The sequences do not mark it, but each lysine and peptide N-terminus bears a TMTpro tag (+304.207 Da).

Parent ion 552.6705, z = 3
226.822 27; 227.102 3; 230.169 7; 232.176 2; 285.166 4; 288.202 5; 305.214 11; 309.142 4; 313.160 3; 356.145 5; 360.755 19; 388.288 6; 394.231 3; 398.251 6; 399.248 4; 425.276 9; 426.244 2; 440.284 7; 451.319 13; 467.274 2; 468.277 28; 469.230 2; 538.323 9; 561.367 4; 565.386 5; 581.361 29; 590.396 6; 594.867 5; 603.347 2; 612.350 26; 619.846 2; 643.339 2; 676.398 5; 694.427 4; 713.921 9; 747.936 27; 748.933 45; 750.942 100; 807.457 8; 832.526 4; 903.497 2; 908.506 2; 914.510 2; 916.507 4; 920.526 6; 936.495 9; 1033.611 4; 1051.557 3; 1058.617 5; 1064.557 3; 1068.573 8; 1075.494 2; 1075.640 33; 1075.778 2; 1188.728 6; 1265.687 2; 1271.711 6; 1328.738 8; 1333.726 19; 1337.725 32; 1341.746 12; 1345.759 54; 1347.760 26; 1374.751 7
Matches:
1) YIPEELRK: very high
Modifications: only the fixed ones
Molecular formula: C64[13C]14H128N14[15N]4O20
Calculated mass: 1654.9903 Da
Precursor mass error: -0.4 ppm
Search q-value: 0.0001
Precursor neutral mass: 1654.990 Da
Order not fixed by the main ion series: P3-E4, L6-R7
What each peak is: {"y1": 451.319, "y3²⁺": 360.755, "y4²⁺": 425.276, "y6": 1075.640, "y6²⁺": 538.323, "y7": 1188.728, "y7²⁺": 594.867, "b1": 468.277, "b2": 581.361, "b4": 807.457, "b5": 936.495, "b7²⁺": 603.347, "y2-NH3": 590.396, "y4-NH3": 832.526, "y6-NH3": 1058.617, "a1": 440.284, "a5": 908.506, "internal PEE": 356.145, "internal IPEE": 469.230, "whole tag": 305.214}

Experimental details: The digestion used trypsin. Acquisition instrument: Orbitrap Fusion Lumos.